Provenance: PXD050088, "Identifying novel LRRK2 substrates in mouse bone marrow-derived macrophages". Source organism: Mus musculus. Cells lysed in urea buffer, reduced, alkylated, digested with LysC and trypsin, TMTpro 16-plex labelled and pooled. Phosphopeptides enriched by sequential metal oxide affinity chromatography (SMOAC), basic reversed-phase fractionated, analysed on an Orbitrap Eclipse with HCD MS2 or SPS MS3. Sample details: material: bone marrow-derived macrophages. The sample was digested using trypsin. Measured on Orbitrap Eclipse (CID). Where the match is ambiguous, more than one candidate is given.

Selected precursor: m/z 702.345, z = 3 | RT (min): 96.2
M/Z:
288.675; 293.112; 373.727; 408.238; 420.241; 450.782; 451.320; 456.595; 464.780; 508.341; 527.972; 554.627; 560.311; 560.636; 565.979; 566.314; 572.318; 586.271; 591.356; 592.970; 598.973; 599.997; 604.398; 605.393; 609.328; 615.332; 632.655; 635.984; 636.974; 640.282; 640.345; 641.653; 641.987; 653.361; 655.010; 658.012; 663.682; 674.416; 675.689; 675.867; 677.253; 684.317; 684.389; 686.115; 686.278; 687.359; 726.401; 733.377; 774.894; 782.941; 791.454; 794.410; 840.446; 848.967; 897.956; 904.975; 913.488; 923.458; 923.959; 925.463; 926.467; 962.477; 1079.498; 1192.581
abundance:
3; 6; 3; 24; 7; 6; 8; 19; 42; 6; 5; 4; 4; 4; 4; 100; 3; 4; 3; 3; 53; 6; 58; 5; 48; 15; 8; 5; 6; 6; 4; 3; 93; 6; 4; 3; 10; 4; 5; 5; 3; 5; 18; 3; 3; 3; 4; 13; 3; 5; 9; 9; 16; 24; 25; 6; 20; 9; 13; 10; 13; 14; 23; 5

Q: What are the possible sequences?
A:
#1 [TMTpro]-DRGLS[Phospho]IPRADTLDEY, 99%

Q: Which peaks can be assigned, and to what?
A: b2^2 288.675; y2-H2O 293.112; b4^2 373.727; b5-H3PO4^2 408.238; b1 420.241; b6-H3PO4^2 464.780; b8-H3PO4^2 591.356; y5 640.282; b8^2 640.345; b9^2 675.867; b10-H3PO4^2 684.389; b10^2 733.377; b11-H2O^2 774.894; b12-H3PO4^2 791.454; y14-H3PO4^2 794.410; b12^2 840.446; b13-H3PO4^2 848.967; b13^2 897.956; b14-H3PO4^2 913.488; b14^2 962.477; y9 1079.498; y10 1192.581

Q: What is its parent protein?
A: U6 snRNA-associated Sm-like protein LSm1 (Lsm1, Q8VC85), residues 119 to 133.